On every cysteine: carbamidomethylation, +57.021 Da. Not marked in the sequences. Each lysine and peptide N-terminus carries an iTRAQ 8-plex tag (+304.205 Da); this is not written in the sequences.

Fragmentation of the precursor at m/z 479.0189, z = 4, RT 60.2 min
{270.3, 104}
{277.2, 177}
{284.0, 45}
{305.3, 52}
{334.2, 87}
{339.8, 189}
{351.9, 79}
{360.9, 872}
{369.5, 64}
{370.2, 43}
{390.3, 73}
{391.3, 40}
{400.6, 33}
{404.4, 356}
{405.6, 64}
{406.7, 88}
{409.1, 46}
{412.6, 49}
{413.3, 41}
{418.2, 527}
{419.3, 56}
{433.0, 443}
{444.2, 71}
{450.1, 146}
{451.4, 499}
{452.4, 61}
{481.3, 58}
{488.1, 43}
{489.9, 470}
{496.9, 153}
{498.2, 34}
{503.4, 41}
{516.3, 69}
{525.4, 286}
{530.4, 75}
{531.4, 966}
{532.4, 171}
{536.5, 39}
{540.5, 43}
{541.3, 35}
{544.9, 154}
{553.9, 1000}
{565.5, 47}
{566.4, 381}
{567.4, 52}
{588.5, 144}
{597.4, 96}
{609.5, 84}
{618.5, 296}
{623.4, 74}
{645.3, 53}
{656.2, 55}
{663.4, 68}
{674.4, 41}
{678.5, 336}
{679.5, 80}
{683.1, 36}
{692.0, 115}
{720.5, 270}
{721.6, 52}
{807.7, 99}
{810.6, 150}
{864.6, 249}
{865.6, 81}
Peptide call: LLFEGAGSNPGDK
P(correct): 99%
PTMs: only the fixed ones; Backbone bonds with an ion: 10 of 12; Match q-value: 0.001; Source protein: ATPase H+ transporting V0 subunit D1 (Atp6v0d1, F7FFW7); Precursor neutral mass: 1912.046 Da; Stretches of unproven order: L1-L2, S8-N9
Peak annotations:
451.4 y1
566.4 y2
623.4 y3
720.5 y4
360.9 y4++
489.9 y7++
525.4 y8++
553.9 y9++
618.5 y10++
692.0 y11++
531.4 b2
678.5 b3
807.7 b4
404.4 b4++
864.6 b5
433.0 b5++
496.9 b7++
597.4 b9++
674.4 b11++
544.9 y9-H2O++
609.5 y10-H2O++
588.5 b9-H2O++
390.3 a1
452.4 y1 M+1
532.4 b2 M+1
567.4 y2 M+1
679.5 b3 M+1
721.6 y4 M+1
865.6 b5 M+1

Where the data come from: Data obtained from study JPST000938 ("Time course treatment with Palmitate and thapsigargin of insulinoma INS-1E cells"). This sample is of Rattus rattus origin. Recorded for this sample: material: INS-1E insulinoma cells; strain: INS-1E. The protease here was trypsin. The fragmentation method was CID, and the measurements were made on LTQ Orbitrap Velos. Fragment m/z values are accurate only to about 0.5.